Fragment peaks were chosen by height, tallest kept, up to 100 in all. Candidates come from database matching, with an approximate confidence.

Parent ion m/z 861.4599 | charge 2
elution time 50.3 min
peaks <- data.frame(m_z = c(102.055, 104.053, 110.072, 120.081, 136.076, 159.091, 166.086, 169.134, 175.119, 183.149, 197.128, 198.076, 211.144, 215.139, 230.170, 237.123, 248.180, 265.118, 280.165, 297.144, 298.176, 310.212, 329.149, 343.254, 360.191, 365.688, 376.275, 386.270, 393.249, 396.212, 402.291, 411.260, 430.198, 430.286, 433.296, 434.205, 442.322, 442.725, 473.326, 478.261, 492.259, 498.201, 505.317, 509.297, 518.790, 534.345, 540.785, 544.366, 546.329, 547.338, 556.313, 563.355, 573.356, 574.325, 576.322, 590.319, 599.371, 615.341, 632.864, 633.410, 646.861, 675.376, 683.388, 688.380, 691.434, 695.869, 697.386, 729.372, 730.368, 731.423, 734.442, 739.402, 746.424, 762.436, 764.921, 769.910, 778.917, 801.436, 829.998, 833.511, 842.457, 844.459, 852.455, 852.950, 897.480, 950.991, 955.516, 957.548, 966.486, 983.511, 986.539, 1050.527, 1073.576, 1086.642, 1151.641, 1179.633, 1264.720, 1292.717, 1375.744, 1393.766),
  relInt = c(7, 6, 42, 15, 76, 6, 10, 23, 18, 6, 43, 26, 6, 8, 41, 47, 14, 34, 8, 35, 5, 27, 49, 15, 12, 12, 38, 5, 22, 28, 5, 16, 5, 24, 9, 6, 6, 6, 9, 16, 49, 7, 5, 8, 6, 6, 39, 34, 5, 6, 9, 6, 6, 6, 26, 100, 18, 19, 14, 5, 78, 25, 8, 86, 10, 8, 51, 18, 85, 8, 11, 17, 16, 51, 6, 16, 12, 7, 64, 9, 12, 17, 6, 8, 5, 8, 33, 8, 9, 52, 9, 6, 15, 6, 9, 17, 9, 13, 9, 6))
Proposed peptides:
1) [TMT6plex]-RNDDGPVPVLTYF (99%)
Molecular formula: C76[13C]4H121N18[15N]O23 | Matched intensity: 58% | Bonds covered: 10 of 12 | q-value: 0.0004 | Cleavage: one end was not made by the enzyme
Peaks accounted for:
ion	m/z
F immonium	120.08
Y immonium	136.08
y1	166.09
int PV-CO	169.13
int PV	197.13
int LT	215.14
tag ion	230.17
int TY-CO	237.12
int TY	265.12
int PVL	310.21
y2	329.15
b1	386.27
int PVPV	393.25
int PVLT	411.26
y3	430.20
b6 2+	442.73
b7 2+	492.26
b8 2+	540.79
int PVLTY	574.33
b9 2+	590.32
b3	615.34
b10 2+	646.86
b11-H2O 2+	688.38
b11 2+	697.39
b4	730.37
y6	739.40
b12-H2O 2+	769.91
b12 2+	778.92
precursor-H2O 2+	852.46
precursor-NH3 2+	852.95
a7	955.52
b7-NH3	966.49
b7	983.51
a9	1151.64
b9	1179.63
a10	1264.72
b10	1292.72
b11-H2O	1375.74
b11	1393.77

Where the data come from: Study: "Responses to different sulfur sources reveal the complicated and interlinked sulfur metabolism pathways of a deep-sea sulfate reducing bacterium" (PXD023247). organism=Oceanidesulfovibrio marinus. Conditions of this sample: run type: fraction series; strain: CS1; material: cells. Digestion of the proteins employed trypsin. Acquisition: HCD on Q Exactive Plus.